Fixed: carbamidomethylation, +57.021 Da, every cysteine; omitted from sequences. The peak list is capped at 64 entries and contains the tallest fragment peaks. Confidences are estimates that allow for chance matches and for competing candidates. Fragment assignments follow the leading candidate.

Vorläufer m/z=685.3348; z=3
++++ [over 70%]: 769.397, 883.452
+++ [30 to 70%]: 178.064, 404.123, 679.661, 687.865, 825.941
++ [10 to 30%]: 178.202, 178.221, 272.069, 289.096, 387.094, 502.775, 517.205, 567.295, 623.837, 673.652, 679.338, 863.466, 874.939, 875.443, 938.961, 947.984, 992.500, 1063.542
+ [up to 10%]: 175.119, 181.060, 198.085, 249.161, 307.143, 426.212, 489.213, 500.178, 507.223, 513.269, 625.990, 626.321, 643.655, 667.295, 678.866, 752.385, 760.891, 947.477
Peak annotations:
175.119	y1 +R
502.775	y8++
567.295	y9++ +E
623.837	y10++ +L
687.865	y11++ +Q
769.397	y12++ +Y
825.941	y13++ +L
883.452	y14++ +D
947.477	y15++ +Q
289.096	b2 +CQ
404.123	b3 +D
517.205	b4 +L
678.866	y11-H2O++
760.891	y12-NH3++
874.939	y14-NH3++
938.961	y15-NH3++
272.069	b2-NH3
387.094	b3-NH3
500.178	b4-NH3
489.213	a4
679.661	prec-NH3+++
875.443	y14-NH3++ 13C
947.984	y15++ 13C
Top candidate: CQDLYQLEGNKRITCR
How sure: 99%
Monoisotopic mass: 2052.9833 Da
Explained intensity: 72%
Cleavages seen: 9 of 15
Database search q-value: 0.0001
Observed mass: 2052.983 Da

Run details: Species sampled: Macaca mulatta. High Select depletion of abundant plasma proteins, detergent-cocktail extraction, precipitation and on-pellet trypsin digestion (SEPOD); nano-LC on 65 cm CSH C18 column, 180 min gradient, Orbitrap Fusion Lumos DDA, 240k MS1, HCD MS2 in Orbitrap. Sample conditions: material: depleted plasma; health: cortical injury of primary motor cortex; time: 14 days after injury (before second infusion). Proteolysis was carried out with trypsin. Acquisition details: instrument Orbitrap Fusion Lumos, fragmentation HCD.